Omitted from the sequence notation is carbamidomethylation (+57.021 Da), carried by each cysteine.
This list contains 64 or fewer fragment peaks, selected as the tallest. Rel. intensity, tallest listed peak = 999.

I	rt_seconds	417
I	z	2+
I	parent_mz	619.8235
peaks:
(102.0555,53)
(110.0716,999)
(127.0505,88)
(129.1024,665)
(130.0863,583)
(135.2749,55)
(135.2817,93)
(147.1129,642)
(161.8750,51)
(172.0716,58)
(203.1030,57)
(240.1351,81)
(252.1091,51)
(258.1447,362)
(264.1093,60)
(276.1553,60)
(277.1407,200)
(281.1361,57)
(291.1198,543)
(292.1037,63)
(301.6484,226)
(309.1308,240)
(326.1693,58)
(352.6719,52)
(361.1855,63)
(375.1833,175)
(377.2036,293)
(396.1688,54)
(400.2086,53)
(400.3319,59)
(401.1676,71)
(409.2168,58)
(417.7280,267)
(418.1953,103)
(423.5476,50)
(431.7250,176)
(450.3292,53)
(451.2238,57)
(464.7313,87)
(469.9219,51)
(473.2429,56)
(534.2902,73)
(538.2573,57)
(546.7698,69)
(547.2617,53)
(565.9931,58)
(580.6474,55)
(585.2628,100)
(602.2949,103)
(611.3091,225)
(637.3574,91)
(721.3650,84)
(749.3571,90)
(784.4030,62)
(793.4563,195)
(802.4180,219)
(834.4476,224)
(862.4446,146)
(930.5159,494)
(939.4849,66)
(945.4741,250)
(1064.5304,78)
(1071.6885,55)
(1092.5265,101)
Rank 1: GNHHRFITEK, probability 0.99
Modifications: none; Explained intensity: 75%; From protein: Alpha-N-acetylgalactosaminide alpha-2,6-sialyltransferase 6 (St6galnac6, Q9JM95); Protein's organism: Mus musculus; Order not shown by the fragments: G1-N2
Matched peaks: 102.0555 [E immonium], 110.0716 [H immonium], 129.1024 [y1-H2O], 130.0863 [y1-NH3], 147.1129 [y1], 172.0716 [b2], 252.1091 [internal NH], 258.1447 [y2-H2O], 276.1553 [y2], 281.1361 [a3], 291.1198 [b3-H2O], 292.1037 [b3-NH3], 301.6484 [b5++], 309.1308 [b3], 375.1833 [b6++], 377.2036 [y3], 431.7250 [b7++], 473.2429 [b8-H2O++], 534.2902 [y8++], 538.2573 [b9-NH3++], 546.7698 [b9++], 585.2628 [b5-NH3], 602.2949 [b5], 611.3091 [precursor-NH3++], 637.3574 [y5], 721.3650 [a6], 749.3571 [b6], 793.4563 [y6], 834.4476 [a7], 862.4446 [b7], 930.5159 [y7], 945.4741 [b8-H2O], 1092.5265 [b9]

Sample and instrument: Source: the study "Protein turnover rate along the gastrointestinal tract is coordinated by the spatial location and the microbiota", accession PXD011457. Taxonomy: Mus musculus. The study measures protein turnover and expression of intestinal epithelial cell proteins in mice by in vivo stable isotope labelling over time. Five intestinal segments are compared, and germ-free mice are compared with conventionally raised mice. Experimental condition: fraction: SAX fraction pH 11. The proteins underwent trypsin digestion. Note that fragmentation was by HCD.